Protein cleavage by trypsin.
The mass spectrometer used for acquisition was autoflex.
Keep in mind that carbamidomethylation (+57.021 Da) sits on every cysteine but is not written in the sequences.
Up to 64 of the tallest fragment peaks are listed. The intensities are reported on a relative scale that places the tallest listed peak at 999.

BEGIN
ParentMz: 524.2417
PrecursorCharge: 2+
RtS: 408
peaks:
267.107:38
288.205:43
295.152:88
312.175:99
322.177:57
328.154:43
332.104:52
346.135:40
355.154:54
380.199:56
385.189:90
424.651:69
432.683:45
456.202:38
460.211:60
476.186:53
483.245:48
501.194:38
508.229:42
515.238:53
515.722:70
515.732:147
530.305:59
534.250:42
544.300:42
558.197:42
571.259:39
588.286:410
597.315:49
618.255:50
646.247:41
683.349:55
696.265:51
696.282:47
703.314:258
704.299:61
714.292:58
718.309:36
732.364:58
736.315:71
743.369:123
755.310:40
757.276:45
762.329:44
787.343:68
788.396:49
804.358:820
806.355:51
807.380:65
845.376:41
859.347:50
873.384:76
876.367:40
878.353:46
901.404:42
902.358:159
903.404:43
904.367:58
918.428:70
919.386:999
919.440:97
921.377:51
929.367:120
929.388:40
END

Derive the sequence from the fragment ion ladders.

Given a precursor m/z of 524.2417 and a charge of 2+, the neutral mass equals 1046.469 Da.

y series | from C-terminus | start H2O + H+ (19.018):
y2 312.175: +293.157 = a mass that would fit H + R
y4 588.286: +276.111 = a mass that would fit E + F
y5 703.314: +115.028 = D
y6 804.358: +101.044 = T
y7 919.386: +115.028 = D
Last y ion to MH+: 128.09 = K

We read the b series from the N-terminus, starting from a proton (1.007):
b 460.211: +459.204 = a gap, not read here
b 736.315: +276.104 = a mass that would fit E + F
b 873.384: +137.069 = H
The last b ion falls 156.08 short of MH+ minus water, which corresponds to R

Partial sequence: KDTD<276.104>HR.

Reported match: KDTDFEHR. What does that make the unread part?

FE accounts for the 276.104 gap (calc. 276.111).
The whole peptide comes to 1046.478 Da, against 1046.469 measured.

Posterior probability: 0.99
Ion assignments: y7 (919.386); y6 (804.358); y4 (588.286); y5 (703.314); y7-NH3 (902.358); p-NH3++ (515.732); y2 (312.175); y2-NH3 (295.152); b7 (873.384); b6 (736.315); y6-NH3 (787.343); b4 (460.211); p-H2O++ (515.238); b3-NH3 (328.154); a7 (845.376); y4-NH3 (571.259); internal-EH (267.107); b6-H2O (718.309)